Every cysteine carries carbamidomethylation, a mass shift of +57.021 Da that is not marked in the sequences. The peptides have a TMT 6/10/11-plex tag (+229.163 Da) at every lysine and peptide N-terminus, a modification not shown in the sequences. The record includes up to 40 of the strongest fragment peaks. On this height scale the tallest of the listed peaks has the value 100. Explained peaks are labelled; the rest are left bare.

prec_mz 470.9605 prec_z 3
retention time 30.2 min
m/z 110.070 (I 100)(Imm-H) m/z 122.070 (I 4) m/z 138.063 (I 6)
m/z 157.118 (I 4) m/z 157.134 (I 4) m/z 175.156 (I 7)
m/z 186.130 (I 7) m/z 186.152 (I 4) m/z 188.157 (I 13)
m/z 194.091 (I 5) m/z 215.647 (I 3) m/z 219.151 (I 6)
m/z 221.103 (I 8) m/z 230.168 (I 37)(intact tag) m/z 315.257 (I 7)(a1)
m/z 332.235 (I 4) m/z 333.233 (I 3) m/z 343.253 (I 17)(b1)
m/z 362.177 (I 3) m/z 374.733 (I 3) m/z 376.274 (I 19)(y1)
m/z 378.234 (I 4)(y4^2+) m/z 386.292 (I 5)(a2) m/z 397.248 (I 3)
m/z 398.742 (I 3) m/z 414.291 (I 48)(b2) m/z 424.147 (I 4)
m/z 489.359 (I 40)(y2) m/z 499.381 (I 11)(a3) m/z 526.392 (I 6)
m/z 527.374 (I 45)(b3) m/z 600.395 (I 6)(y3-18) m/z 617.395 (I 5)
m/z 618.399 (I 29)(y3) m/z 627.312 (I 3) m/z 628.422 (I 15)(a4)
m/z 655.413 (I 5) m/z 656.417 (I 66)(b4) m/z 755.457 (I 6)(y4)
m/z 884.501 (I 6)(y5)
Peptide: LAIEHELK
Reliability: 99%
Next best: -
Modified residues: only the fixed ones
Formula: C59[13C]8H113N13[15N]2O17
Calculated mass: 1409.8648 Da
Error: -3.6 ppm
Bonds covered: 7 of 7
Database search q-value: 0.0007
Protein: A1pp-domain-containing protein (HaLaN_00165, A0A699YF04)
Neutral mass: 1409.860 Da

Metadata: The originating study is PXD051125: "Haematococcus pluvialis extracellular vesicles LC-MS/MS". Sample details: organism: Haematococcus pluvialis; material: extracellular vesicles from culture medium; treatment: high light (350 µmol/m2/s) and sodium acetate (45 mM) stress; extract: exosome protein extraction kit, tryptic peptides; method: TMT labelling, HPLC fractionation, LC-MS/MS. Enzymatic digestion was performed using trypsin.